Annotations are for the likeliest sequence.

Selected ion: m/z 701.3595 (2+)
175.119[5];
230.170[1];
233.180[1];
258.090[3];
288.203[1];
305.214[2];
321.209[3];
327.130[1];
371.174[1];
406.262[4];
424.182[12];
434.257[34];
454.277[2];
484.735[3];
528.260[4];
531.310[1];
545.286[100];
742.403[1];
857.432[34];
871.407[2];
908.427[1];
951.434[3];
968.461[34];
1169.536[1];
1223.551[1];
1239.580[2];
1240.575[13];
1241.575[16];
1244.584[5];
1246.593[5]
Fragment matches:
175.119  y1
288.203  y2
545.286  y4
871.407  y7
968.461  y8
484.735  y8++
434.257  b1
531.310  b2
742.403  b4
857.432  b5
528.260  y4-NH3
951.434  y8-NH3
406.262  a1
258.090  int. PC[+57.0215]
327.130  int. PND
371.174  int. PC[+57.0215]L
424.182  int. PPND
305.214  whole tag
Peptide matches:
  [+304.2071]-EPPNDPC[+57.0215]LR, probability 99%
Precursor error: +0.1 ppm
Share of listed intensity explained: 83%
Backbone bonds with an ion: 6 of 8
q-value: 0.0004
Protein: Cytoplasmic FMR1-interacting protein 2 (Cyfip2, Q5SQX6)
Observed mass: 1400.704 Da
Order taken from the database: P3-N4, P6-C7

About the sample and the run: Species: Mus musculus. Sample details: extract: streptavidin-enriched biotinylated proteins; fraction: fraction 1. The protease here was trypsin. Method used for fragmentation: HCD.